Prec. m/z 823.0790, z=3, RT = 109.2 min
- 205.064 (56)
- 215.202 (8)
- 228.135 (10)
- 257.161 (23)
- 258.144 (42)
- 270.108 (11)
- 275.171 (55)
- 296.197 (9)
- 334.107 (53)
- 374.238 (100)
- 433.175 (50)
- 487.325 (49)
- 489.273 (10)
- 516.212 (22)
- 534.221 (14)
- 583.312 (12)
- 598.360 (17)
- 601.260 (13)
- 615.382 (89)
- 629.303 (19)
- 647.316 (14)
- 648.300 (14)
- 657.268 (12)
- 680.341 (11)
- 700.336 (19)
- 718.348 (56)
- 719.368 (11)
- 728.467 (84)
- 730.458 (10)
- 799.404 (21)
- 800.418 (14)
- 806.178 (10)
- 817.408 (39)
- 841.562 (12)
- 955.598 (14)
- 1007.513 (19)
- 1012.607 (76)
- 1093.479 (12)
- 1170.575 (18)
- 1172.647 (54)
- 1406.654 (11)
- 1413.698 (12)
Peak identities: 205.064 (b2), 228.135 (internal NL), 257.161 (y2-H2O), 258.144 (y2-NH3), 270.108 (b3-CH4SO), 275.171 (y2), 334.107 (b3), 374.238 (y3), 433.175 (b4), 487.325 (y4), 516.212 (b5-H2O), 534.221 (b5), 583.312 (b6-CH4SO), 598.360 (y5-NH3), 615.382 (y5), 629.303 (b6-H2O), 647.316 (b6), 700.336 (b7-H2O), 718.348 (b7), 728.467 (y6), 799.404 (b8-H2O), 817.408 (b8), 841.562 (y7), 955.598 (y8), 1012.607 (y9), 1172.647 (y10)
Candidate: M(+15.99)GEVTIAVFDDTC(+57.02)GNLIQIVQK (near certain)
Precursor error: +0.7 ppm
Species: Bacillus subtilis
Residues the ladder does not order: M1-G2, F9-T12, Q21-K22

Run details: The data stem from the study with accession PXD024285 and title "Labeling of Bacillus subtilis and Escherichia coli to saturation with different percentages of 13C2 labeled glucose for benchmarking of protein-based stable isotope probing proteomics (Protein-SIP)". The study's record names Escherichia coli and Bacillus subtilis subsp. subtilis 6051-HGW. Conditions of this sample: strain: ATCC 6051; material: cells; medium: Bacillus minimal medium with glucose; treatment: glucose-2-13C labeling; dose: 0% 13C2 glucose (natural abundance). Digested with trypsin. Measured on Q Exactive Plus (HCD).